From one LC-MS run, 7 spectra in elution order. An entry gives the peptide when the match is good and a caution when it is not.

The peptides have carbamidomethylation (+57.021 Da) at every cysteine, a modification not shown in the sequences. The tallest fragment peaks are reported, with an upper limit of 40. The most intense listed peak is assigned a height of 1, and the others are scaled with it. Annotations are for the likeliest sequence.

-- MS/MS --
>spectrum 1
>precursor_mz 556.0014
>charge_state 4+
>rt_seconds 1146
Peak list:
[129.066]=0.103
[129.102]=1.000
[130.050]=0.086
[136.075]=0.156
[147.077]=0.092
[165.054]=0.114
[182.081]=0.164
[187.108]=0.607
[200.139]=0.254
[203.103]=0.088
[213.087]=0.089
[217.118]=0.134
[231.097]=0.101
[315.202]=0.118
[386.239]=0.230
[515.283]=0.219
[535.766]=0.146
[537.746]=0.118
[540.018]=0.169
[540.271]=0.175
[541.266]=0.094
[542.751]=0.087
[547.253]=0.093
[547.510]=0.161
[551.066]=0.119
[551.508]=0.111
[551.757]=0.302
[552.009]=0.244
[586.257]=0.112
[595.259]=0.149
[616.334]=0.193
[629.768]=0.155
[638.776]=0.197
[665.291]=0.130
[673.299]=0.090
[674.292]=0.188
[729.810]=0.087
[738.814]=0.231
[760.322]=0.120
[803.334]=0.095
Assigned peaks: y2 at 187.11 | y3 at 315.20 | y4 at 386.24 | y5 at 515.28 | y6 at 616.33 | b2 at 129.07 | b6 at 586.26 | b8 at 760.32 | b11++ at 537.75 | b12++ at 595.26 | b13++ at 638.78 | b14++ at 674.29 | b15++ at 738.81 | b16++ at 803.33 | b13-H2O++ at 629.77 | b14-H2O++ at 665.29 | b15-H2O++ at 729.81 | internal-AK at 200.14 | internal-ET-CO at 203.10 | internal-ET-H2O at 213.09 | internal-ET at 231.10
Peptide call: GAEGRDSSKGEDSAEETEAKPA
Chance of being right: 90%
Mods: none
Chemical formula: C87H141N27O41
Intensity explained: 50%
Neutral mass: 2219.976 Da
Residues whose order the peaks leave open: G1-A2, E3-D6, K9-E11, P21-A22

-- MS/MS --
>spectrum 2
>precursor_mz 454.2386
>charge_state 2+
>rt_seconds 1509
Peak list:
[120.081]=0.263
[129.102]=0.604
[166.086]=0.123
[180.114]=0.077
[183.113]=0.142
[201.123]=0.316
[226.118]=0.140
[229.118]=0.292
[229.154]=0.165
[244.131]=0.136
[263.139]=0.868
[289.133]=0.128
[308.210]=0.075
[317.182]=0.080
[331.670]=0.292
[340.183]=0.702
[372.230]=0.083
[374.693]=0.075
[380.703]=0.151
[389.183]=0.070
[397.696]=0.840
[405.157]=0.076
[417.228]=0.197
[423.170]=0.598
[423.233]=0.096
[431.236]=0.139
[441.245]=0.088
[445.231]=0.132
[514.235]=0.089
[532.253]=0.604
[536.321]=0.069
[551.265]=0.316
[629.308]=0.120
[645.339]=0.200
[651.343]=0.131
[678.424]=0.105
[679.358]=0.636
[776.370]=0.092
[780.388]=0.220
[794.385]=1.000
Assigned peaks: y1 at 166.09 | y2 at 263.14 | y3 at 423.17 | y4 at 551.27 | y5 at 679.36 | y5++ at 340.18 | y6 at 794.39 | y6++ at 397.70 | b2 at 229.12 | b5 at 645.34 | y3-H2O at 405.16 | y5-NH3++ at 331.67 | y6-H2O at 776.37 | y6-NH3++ at 389.18 | a2 at 201.12 | p-H2O++ at 445.23 | internal-DK at 244.13 | internal-KC at 289.13 | internal-KKC at 417.23 | internal-DKKC at 532.25 | Imm-F at 120.08
Peptide call: IDKKCPF
Chance of being right: 98%
Mods: only the fixed ones
Chemical formula: C41H66N10O11S
Intensity explained: 75%
Neutral mass: 906.463 Da
Residues whose order the peaks leave open: none

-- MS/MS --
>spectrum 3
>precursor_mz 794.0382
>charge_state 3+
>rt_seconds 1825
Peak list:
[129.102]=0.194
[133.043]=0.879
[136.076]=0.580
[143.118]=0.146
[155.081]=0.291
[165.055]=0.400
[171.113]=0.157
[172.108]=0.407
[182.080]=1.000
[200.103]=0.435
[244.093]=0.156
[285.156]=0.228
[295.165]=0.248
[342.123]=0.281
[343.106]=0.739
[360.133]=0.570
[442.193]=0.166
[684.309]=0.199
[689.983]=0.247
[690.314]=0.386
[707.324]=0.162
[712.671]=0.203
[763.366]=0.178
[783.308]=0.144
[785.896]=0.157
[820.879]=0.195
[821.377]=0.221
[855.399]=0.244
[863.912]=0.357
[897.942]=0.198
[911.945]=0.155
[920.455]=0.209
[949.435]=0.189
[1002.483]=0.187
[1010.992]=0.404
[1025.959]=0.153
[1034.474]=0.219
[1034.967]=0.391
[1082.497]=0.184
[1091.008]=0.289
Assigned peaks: y1 at 182.08 | y2 at 295.17 | y15++ at 911.95 | y17++ at 1010.99 | y18++ at 1091.01 | b2 at 200.10 | b3 at 360.13 | y17-NH3++ at 1002.48 | y18-NH3++ at 1082.50 | b3-H2O at 342.12 | b3-NH3 at 343.11 | b7-H2O at 783.31 | b13-H2O++ at 763.37 | b14-H2O++ at 820.88 | b14-NH3++ at 821.38 | b16-NH3++ at 949.44 | b18-H2O++ at 1034.47 | b18-NH3++ at 1034.97 | a2 at 172.11 | internal-GL-CO at 143.12 | internal-GL at 171.11 | internal-QD at 244.09 | internal-NGL at 285.16 | internal-PTQD at 442.19 | Imm-C(cam) at 133.04 | Imm-Y at 136.08
Peptide call: QACPTQDCNKKVIDQQNGLY
Chance of being right: 90%
Mods: only the fixed ones
Chemical formula: C98H158N30O35S2
Intensity explained: 72%
Neutral mass: 2379.093 Da
Residues whose order the peaks leave open: Q1-A2, P4-T5, Q6-G18

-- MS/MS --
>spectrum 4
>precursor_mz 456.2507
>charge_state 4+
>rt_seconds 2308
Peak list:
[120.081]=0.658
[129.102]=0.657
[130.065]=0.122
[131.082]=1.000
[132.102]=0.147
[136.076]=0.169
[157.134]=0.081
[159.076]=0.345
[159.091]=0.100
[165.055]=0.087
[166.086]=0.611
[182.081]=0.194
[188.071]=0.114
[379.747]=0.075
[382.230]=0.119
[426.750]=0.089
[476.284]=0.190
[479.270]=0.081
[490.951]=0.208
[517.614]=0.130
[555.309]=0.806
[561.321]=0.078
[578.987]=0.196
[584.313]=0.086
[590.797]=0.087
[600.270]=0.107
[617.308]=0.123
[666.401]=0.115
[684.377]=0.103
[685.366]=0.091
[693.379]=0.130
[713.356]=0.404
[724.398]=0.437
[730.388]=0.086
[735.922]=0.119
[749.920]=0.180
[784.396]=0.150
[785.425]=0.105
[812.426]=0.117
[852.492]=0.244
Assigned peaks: y1 at 166.09 | y6 at 724.40 | y7 at 852.49 | y7++ at 426.75 | y8++ at 476.28 | y13+++ at 479.27 | y14+++ at 517.61 | y15+++ at 555.31 | y16+++ at 578.99 | b2 at 159.08 | b12-H2O++ at 584.31 | a2 at 131.08 | Imm-F at 120.08
Peptide call: SAIDRAGAEVKSRTTLF
Chance of being right: 99%
Mods: none
Chemical formula: C78H132N24O26
Intensity explained: 54%
Neutral mass: 1820.974 Da
Residues whose order the peaks leave open: R5-E9, S12-L16

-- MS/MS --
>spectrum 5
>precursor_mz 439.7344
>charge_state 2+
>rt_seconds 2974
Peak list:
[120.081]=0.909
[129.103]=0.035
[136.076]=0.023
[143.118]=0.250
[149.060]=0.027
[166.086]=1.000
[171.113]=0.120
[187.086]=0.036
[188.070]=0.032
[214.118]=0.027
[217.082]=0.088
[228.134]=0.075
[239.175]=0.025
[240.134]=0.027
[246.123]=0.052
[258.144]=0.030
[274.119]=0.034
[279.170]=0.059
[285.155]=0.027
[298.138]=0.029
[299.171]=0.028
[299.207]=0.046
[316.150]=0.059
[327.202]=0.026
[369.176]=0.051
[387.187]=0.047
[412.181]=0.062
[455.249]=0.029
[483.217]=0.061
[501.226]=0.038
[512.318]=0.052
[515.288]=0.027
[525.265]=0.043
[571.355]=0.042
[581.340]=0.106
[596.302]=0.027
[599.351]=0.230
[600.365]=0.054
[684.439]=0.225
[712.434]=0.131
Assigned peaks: y1 at 166.09 | y2 at 279.17 | b2 at 171.11 | b3 at 258.14 | b4 at 387.19 | b3-H2O at 240.13 | b4-H2O at 369.18 | b6-H2O at 525.27 | a2 at 143.12 | internal-VGG at 214.12 | internal-SE at 217.08 | internal-GGL at 228.13 | internal-VSE-H2O at 298.14 | internal-VSE at 316.15 | internal-VGGL at 327.20 | Imm-F at 120.08
Peptide call: AVSEVGGLF
Chance of being right: 90%
Mods: none
Chemical formula: C40H63N9O13
Intensity explained: 66%
Neutral mass: 877.454 Da
Residues whose order the peaks leave open: A1-V2, V5-G7

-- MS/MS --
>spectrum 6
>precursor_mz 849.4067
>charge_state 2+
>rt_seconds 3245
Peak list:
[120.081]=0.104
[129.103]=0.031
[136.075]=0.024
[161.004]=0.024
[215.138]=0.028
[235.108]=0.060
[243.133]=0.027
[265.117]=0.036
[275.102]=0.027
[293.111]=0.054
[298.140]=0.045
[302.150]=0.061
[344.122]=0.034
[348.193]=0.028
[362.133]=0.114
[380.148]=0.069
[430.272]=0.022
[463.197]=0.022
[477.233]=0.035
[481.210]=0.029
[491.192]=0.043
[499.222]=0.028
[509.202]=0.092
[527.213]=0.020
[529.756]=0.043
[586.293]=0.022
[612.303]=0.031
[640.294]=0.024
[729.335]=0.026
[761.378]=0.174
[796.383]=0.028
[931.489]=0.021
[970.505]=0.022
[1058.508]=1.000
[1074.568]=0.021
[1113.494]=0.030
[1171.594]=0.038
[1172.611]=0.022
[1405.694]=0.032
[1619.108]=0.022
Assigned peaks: y7 at 761.38 | y10 at 1058.51 | y10++ at 529.76 | y11 at 1171.59 | y11++ at 586.29 | y13 at 1405.69 | b2 at 293.11 | b3 at 380.15 | b4 at 527.21 | b5 at 640.29 | b2-H2O at 275.10 | b3-H2O at 362.13 | b4-H2O at 509.20 | a2 at 265.12 | a4 at 499.22 | a5 at 612.30 | internal-SF at 235.11 | internal-PAE at 298.14 | internal-SFI at 348.19 | Imm-F at 120.08 | Imm-Y at 136.08
Peptide call: EYSFIPAEPMGGRPF
Chance of being right: 90%
Mods: none
Chemical formula: C79H112N18O22S
Intensity explained: 79%
Neutral mass: 1696.799 Da
Residues whose order the peaks leave open: E1-Y2, P6-E8, P9-F15

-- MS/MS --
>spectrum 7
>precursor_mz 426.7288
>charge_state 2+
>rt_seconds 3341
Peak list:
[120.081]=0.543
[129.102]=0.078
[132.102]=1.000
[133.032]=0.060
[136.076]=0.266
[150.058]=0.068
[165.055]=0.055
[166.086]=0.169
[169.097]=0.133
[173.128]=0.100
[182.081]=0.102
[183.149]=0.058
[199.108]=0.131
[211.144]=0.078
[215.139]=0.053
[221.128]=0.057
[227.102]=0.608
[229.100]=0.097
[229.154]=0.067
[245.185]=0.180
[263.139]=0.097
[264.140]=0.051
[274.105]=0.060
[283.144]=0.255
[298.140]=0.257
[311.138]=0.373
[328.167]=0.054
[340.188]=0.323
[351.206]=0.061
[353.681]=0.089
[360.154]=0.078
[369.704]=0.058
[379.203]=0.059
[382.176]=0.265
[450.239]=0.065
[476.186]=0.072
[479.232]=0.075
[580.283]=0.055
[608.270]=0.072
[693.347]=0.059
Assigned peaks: y1 at 132.10 | y2 at 245.19 | b2 at 311.14 | b3 at 382.18 | b4 at 479.23 | b5 at 608.27 | a2 at 283.14 | internal-AP at 169.10 | internal-PE-CO at 199.11 | internal-PE at 227.10 | internal-APE at 298.14 | internal-PEL at 340.19 | Imm-F at 120.08 | Imm-Y at 136.08
Peptide call: FYAPELL
Chance of being right: 75%
Also possible: other [25%]
Neutral mass: 851.443 Da

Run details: Material from Homo sapiens was analysed. The study asks whether arginines in the RG-rich regions of the human RNA-binding protein PRRC2B are methylated. HA-tagged PRRC2B was immunoprecipitated from transfected HEK 293T cells, digested with chymotrypsin and analysed by LC-MS/MS to map methylated arginines. Experimental condition: strain: HEK 293T; extract: chymotrypsin digest. Proteolysis was carried out with chymotrypsin. The mass spectrometer used was Q Exactive, with HCD as the fragmentation method.